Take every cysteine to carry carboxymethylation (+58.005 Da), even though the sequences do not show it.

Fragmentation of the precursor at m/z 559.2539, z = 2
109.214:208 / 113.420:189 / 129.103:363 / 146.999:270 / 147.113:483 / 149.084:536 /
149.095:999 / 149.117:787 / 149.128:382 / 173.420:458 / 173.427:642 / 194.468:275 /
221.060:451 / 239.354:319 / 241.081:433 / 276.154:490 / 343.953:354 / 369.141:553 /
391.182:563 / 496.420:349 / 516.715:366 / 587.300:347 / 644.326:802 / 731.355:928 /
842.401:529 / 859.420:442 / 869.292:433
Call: EEQSGPVDEK (prob. 99%)
Formula: C45H72N12O21
Calculated mass: 1116.4935 Da
Precursor mass error: -0.2 ppm
Matched intensity: 46%
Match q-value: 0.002
From protein: Vacuolar protein sorting-associated protein 4B (Vps4b, P46467)
Residues: 89-98
Taxon: Mus musculus
Observed mass: 1116.493 Da
Order not shown by the fragments: P6-V7
Labelled peaks: y1-H2O 129.10; y1 147.11; b2-H2O 241.08; y2 276.15; b3-H2O 369.14; y3 391.18; y5 587.30; y6 644.33; y7 731.36; y8-NH3 842.40; y8 859.42

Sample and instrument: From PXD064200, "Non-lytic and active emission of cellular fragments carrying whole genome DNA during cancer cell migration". The sample under study is from Mus musculus. The sample was digested using trypsin. MS/MS acquired on Orbitrap Fusion.